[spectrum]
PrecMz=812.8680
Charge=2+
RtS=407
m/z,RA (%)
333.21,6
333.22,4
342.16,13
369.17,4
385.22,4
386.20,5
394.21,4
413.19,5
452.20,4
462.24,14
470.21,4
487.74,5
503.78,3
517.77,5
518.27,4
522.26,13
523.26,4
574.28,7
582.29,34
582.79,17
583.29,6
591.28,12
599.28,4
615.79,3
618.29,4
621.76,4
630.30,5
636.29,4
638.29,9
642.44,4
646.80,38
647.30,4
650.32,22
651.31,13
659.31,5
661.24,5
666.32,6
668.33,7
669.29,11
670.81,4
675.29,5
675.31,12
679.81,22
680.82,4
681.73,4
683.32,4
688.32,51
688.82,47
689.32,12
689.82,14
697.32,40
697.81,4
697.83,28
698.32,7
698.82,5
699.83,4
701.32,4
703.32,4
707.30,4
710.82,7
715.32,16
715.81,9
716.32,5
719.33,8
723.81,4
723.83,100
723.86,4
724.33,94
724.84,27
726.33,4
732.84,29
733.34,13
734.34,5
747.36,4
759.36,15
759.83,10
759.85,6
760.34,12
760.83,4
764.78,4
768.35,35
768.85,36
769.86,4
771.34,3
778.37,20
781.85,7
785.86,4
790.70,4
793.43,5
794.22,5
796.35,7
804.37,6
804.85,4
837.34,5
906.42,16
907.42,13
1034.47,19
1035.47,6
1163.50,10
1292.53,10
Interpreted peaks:
| m/z | ion |
|---|---|
| 333.21 | y4 |
| 462.24 | y5 +E |
| 591.28 | y6 +E |
| 719.33 | y7 +Q |
| 394.21 | b3 +HQQ |
| 522.26 | b4 +Q |
| 650.32 | b5 +Q |
| 778.37 | b6 +Q |
| 906.42 | b7 +Q |
| 1034.47 | b8 +Q |
| 1163.50 | b9 +E |
| 582.29 | b9 2+ |
| 1292.53 | b10 +E |
| 646.80 | b10 2+ |
| 697.32 | b11 2+ +T |
| 732.84 | b12 2+ +A |
| 768.35 | b13 2+ +A |
| 701.32 | y7-H2O |
| 523.26 | b4 M+1 |
| 1035.47 | b8 M+1 |
Rank 1: HQQQQQQQEETAAA (99%)
Molecular formula: C64H101N23O27
Mass error: -1.4 ppm
Matched intensity: 28%
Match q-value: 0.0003
Protein: Transcriptional activator protein Pur-alpha (PURA, Q00577)
Position in protein: 296-309
Taxon: Homo sapiens
Observed mass: 1623.721 Da
Termini: one end was not made by the enzyme
Order not shown by the fragments: H1-Q3

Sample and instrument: Species sampled: Homo sapiens. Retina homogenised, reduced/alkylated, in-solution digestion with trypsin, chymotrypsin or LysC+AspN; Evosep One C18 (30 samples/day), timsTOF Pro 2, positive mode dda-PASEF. Sample details: material: neural retina; clinical group: healthy (no visual impairment). The peptides come from proteins digested with chymotrypsin. The spectra were recorded on timsTOF Pro 2. Low-resolution MS/MS; allow 0.5 m/z on fragment masses.